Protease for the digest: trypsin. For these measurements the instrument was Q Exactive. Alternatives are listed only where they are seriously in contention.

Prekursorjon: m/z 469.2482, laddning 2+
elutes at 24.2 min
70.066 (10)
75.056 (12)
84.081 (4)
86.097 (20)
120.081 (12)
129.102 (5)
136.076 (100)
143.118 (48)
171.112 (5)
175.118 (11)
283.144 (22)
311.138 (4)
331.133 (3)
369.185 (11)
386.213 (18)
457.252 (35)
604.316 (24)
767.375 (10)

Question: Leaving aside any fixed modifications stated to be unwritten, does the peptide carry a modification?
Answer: Nope.

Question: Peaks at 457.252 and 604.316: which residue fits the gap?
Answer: The gap is 147.064, which matches phenylalanine (F), residue mass 147.068.

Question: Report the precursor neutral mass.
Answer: Neutral mass: 936.482 Da; formula: (m/z − 1.00728) × 2.

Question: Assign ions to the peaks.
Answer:
- y1 +R, 175.118
- y3 +PN, 386.213
- y4 +A, 457.252
- y5 +F, 604.316
- y6 +Y, 767.375
- b2 +GI, 171.112
- y3-NH3, 369.185
- a2, 143.118
- internal YF-CO, 283.144
- internal YF, 311.138
- immonium P, 70.066
- immonium L/I, 86.097
- immonium F, 120.081
- immonium Y, 136.076

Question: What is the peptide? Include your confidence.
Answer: GIYFAPNR, 99%

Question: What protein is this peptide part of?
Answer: Neprilysin (A0A646QFK0), residues 532 to 539 (not unique: other genes encoding it, 1).

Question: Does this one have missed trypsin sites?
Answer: None.